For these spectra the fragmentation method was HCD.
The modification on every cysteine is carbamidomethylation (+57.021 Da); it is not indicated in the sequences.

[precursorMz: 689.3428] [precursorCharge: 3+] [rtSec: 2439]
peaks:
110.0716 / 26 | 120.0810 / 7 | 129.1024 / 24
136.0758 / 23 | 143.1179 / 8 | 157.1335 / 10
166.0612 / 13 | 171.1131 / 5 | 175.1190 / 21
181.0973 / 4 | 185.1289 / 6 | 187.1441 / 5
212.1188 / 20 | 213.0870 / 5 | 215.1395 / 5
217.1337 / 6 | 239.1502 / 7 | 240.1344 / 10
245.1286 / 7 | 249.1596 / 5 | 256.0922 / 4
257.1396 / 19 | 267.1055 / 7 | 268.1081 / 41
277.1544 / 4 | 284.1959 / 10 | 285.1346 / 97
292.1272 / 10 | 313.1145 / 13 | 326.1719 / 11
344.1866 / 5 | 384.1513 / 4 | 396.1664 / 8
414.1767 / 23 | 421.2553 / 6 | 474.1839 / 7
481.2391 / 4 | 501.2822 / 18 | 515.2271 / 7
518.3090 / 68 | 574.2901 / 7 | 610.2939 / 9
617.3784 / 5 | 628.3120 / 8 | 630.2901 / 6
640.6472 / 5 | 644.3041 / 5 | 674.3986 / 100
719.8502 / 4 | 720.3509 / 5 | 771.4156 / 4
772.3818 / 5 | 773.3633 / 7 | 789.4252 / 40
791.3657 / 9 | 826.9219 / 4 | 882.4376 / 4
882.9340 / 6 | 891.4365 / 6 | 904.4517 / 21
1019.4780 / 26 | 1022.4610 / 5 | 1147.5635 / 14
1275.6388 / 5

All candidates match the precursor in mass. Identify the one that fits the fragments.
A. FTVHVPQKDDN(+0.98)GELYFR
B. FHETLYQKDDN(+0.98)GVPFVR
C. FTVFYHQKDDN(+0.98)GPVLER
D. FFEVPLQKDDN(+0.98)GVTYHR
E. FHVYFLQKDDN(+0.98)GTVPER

B
How many b and y ions does each candidate match? 2 for A, 19 for B, 1 for C, 3 for D and 5 for E.

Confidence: fairly high
Peak labels:
110.07: Imm-H
120.08: Imm-F
136.08: Imm-Y
175.12: y1
187.14: int(TL-CO)
215.14: int(TL)
217.13: int(PF-CO)
245.13: int(PF)
249.16: int(LY-CO)
257.14: a2
277.15: int(LY)
285.13: b2
292.13: int(YQ)
396.17: b3-H2O
414.18: b3
421.26: y3
474.18: int(KDDN(+0.98))
481.24: int(HETL)
501.28: y4-NH3
515.23: b4
518.31: y4
574.29: y10^2
610.29: b5-H2O
617.38: y5
628.31: b5
630.29: b10-H2O^2
674.40: y6
719.85: y12^2
720.35: y12^2 M+1
773.36: b6-H2O
789.43: y7
791.37: b6
826.92: y14^2
882.44: y15-H2O^2
882.93: y15-H2O^2 M+1
891.44: y15^2
904.45: y8
1019.48: y9
1147.56: y10
1275.64: y11